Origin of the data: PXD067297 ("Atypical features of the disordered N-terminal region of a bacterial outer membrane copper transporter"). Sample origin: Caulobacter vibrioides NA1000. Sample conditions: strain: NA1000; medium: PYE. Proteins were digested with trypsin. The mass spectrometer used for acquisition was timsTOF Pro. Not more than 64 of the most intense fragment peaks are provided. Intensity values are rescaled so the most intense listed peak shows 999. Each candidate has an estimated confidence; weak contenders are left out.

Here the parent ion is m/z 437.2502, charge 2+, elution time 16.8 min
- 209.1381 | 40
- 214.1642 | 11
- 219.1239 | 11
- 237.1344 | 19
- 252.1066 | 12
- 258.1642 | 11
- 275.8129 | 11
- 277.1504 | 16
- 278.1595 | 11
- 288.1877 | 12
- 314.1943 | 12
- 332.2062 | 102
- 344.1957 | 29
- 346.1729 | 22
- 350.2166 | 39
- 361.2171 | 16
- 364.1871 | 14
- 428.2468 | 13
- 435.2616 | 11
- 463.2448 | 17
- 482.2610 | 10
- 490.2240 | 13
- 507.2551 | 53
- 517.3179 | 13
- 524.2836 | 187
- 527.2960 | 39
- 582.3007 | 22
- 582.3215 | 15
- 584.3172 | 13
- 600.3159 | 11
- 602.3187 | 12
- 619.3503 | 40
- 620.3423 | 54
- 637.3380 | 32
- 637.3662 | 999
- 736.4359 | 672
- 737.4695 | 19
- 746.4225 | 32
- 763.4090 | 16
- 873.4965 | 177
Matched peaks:
  361.22 y3
  524.28 y4
  637.37 y5
  736.44 y6
  237.13 b2
  350.22 b3
  600.32 b5
  344.20 y3-NH3
  507.26 y4-NH3
  619.35 y5-H2O
  620.34 y5-NH3
  219.12 b2-H2O
  332.21 b3-H2O
  582.30 b5-H2O
  209.14 a2
  428.25 parent-H2O^2
  873.50 parent
  346.17 internal LYS-H2O
  364.19 internal LYS
Putative peptide: HVLYSVR (prob. 99%)
Bond coverage: 5 of 6; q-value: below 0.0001; Protein match: Acylamino-acid-releasing enzyme (CCNA_02065, A0A0H3C9P9); Taxon: Caulobacter vibrioides; Order not fixed by the main ion series: V6-R7